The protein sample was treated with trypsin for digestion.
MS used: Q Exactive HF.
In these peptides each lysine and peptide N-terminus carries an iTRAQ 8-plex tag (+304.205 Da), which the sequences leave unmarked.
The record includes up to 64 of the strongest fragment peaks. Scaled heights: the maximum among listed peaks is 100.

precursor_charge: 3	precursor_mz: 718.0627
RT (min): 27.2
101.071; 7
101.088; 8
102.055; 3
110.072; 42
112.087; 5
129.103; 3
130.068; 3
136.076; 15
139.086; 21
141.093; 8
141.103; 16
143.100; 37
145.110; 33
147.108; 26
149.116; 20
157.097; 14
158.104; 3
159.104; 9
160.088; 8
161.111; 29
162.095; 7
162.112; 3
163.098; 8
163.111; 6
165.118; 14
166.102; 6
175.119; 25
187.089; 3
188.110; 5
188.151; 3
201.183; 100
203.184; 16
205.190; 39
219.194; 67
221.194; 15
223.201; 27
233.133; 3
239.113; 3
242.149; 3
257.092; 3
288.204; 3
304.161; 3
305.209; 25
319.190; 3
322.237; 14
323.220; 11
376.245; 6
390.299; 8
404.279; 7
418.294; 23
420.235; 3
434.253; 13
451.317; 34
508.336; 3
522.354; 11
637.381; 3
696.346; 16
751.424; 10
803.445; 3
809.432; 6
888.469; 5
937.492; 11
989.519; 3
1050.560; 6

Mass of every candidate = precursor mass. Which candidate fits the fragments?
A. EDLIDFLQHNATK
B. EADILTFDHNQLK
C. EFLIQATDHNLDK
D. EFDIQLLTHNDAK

(D)
Matching b and y ions: 2 for A, 2 for B, 2 for C and 12 for D.

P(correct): 99%
Interpreted peaks: 101.07 is imm. Q, 102.06 is imm. E, 110.07 is imm. H, 305.21 is tag ion, 319.19 is y3++, 434.25 is b1, 451.32 is y1, 522.35 is y2, 637.38 is y3, 696.35 is b3, 751.42 is y4, 809.43 is b4, 888.47 is y5, 937.49 is b5, 989.52 is y6, 1050.56 is b6